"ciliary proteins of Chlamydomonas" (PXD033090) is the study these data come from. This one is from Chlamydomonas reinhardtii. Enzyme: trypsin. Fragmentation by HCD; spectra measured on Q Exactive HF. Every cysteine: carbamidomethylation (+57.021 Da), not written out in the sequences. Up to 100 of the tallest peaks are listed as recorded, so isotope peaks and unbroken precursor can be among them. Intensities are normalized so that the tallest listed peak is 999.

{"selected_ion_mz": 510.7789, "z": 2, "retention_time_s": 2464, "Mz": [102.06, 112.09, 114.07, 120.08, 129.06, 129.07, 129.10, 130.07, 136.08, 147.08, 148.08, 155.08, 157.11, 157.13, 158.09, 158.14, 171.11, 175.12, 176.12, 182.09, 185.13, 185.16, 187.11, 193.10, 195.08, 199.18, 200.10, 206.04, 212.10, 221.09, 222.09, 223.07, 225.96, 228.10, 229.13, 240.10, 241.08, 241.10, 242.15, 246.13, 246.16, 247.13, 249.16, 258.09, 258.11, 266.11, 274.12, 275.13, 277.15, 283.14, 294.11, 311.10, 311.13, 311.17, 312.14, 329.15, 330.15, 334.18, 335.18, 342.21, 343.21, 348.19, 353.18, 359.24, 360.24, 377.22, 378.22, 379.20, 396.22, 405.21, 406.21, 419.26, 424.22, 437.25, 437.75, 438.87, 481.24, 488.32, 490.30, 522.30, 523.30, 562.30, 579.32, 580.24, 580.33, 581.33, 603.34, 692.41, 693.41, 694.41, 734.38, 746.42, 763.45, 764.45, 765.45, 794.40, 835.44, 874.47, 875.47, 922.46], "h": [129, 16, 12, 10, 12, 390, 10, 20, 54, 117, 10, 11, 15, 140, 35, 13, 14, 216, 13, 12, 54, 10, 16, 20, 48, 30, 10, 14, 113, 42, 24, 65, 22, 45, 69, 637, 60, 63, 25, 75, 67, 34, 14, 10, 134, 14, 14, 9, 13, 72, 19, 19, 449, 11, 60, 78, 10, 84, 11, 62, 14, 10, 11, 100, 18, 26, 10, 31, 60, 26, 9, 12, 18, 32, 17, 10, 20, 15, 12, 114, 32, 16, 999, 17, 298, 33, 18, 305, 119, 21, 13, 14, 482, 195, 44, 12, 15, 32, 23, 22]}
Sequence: EQAIGYLAR
Confidence: confident, 99%
Precursor error: +3.2 ppm; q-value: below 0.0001; Protein: Flagellar radial spoke protein 3 (RSP3, P12759); Protein positions: 284-292; Organism: Chlamydomonas reinhardtii; Observed mass: 1019.543 Da; Stretches of unproven order: E1-Q2
Explained peaks:
175.12: y1
246.16: y2
359.24: y3
522.30: y4
579.32: y5
692.41: y6
763.45: y7
258.11: b2
329.15: b3
157.11: y1-H2O
158.09: y1-NH3
229.13: y2-NH3
342.21: y3-NH3
562.30: y5-NH3
746.42: y7-NH3
874.47: y8-NH3
240.10: b2-H2O
241.08: b2-NH3
311.13: b3-H2O
424.22: b4-H2O
481.24: b5-H2O
102.06: a1
157.13: int AI-CO
171.11: int IG
185.13: int AI
193.10: int GY-CO
200.10: int QA
221.09: int GY
242.15: int AIG
249.16: int YL-CO
277.15: int YL
334.18: int IGY
348.19: int YLA
405.21: int AIGY
112.09: Imm-R-NH3
136.08: Imm-Y
158.14: int AI-CO isotope
176.12: y1 isotope
241.10: b2-H2O isotope
312.14: b3-H2O isotope
330.15: b3 isotope
335.18: int IGY isotope
360.24: y3 isotope
406.21: int AIGY isotope
523.30: y4 isotope
580.33: y5 isotope
581.33: y5 2nd isotope
693.41: y6 isotope
694.41: y6 2nd isotope
764.45: y7 isotope
765.45: y7 2nd isotope
875.47: y8-NH3 isotope